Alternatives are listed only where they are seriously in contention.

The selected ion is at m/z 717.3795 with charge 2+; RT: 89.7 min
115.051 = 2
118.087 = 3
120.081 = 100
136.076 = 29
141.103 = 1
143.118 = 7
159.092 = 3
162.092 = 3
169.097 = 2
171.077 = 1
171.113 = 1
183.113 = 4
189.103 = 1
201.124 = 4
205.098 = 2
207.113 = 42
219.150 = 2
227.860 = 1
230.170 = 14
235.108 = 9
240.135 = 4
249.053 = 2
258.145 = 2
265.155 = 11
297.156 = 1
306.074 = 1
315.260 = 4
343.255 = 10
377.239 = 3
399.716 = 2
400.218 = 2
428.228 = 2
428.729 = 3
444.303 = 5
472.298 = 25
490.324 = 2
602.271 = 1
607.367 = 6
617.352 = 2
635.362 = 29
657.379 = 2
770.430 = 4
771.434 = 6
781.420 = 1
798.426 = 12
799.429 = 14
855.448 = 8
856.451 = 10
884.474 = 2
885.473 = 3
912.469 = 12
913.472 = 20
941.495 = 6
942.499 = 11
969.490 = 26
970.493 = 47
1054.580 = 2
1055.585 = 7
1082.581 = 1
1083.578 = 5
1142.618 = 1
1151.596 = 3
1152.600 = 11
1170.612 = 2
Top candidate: (tmt)-LEYYGGGISFV (confident)
Modifications: a TMT 6/10/11-plex tag on the N-terminus
Elemental formula: C66[13C]4H101N12[15N]O19
Precursor mass error: +0.2 ppm
Share of listed intensity explained: 69%
Bonds covered: 10 of 10
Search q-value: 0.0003
Species: Drosophila melanogaster
Stretches of unproven order: none
Marked peaks:
y1: 118.09
y2: 265.16
b1: 343.26
b2: 472.30
b3: 635.36
b4: 798.43
b5: 855.45
b6: 912.47
b7: 969.49
b8: 1082.58
b3-H2O: 617.35
b9-H2O: 1151.60
a1: 315.26
a2: 444.30
a3: 607.37
a4: 770.43
a6: 884.47
a7: 941.50
a8: 1054.58
internal GG: 115.05
internal GI-CO: 143.12
internal GI: 171.11
internal IS-H2O: 183.11
internal IS: 201.12
internal SF-CO: 207.11
internal SF: 235.11
internal GIS-H2O: 240.14
internal GIS: 258.15
imm. F: 120.08
imm. Y: 136.08
intact tag: 230.17

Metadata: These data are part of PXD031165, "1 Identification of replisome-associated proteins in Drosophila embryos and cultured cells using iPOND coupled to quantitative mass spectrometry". Species: Drosophila melanogaster. The enzyme used for digestion was trypsin. Fragmentation technique: HCD.